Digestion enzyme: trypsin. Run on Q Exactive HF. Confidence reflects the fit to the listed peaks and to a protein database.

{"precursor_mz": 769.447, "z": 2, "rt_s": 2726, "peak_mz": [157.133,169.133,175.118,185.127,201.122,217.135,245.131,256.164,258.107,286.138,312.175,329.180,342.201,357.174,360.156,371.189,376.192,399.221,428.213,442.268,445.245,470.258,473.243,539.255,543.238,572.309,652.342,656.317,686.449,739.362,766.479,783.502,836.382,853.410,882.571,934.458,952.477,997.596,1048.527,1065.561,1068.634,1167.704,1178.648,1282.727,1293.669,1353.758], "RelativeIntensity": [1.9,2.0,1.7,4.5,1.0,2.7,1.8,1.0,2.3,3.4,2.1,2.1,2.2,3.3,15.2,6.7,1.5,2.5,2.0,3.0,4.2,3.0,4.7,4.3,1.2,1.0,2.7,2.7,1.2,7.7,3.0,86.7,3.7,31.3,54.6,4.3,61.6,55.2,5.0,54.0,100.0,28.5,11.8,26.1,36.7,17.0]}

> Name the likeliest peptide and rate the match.
LAADVADVPTLIIAR (0.99)

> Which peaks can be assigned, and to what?
y1 = 175.118, y6 = 686.449, y7 = 783.502, y8 = 882.571, y9 = 997.596, y10 = 1068.634, y11 = 1167.704, y12 = 1282.727, y13 = 1353.758, b2 = 185.127, b3 = 256.164, b4 = 371.189, b5 = 470.258, b7 = 656.317, y7-NH3 = 766.479, a2 = 157.133, internal AAD = 258.107, internal ADV = 286.138, internal AADV = 357.174
Likely also present: LMDIIVNSLYSNR (2+), giving b2 = 245.131, b3 = 360.156, y3 = 376.192, y4 = 539.255, y7 = 853.410, y8 = 952.477, y9 = 1065.561, y10 = 1178.648, y11 = 1293.669